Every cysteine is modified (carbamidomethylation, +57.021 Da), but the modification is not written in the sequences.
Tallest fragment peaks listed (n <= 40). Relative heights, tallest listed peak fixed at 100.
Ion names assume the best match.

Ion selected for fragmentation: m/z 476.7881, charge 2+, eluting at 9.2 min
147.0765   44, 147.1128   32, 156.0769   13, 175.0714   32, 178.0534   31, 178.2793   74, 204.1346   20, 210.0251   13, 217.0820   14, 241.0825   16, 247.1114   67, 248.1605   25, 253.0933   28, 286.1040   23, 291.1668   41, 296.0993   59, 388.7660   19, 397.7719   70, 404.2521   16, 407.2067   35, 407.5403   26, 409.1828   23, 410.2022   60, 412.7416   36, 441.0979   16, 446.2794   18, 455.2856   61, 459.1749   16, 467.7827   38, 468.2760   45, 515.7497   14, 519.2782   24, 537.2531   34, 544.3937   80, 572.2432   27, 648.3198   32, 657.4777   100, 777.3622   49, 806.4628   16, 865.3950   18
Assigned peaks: 147.1128 y1; 544.3937 y4; 657.4777 y5; 397.7719 y6 2+; 296.0993 b2; 409.1828 b3; 806.4628 b6; 467.7827 prec-H2O 2+; 468.2760 prec-NH3 2+
Suggested sequence: [+43.0058]-DHLIRKK (likely)

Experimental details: Species listed for the study: Homo sapiens and Mus musculus. Sample details: genotype: JMJD5 wild type. Peptides were produced with trypsin as the protease. Instrument: Orbitrap Fusion Lumos (fragmentation by HCD).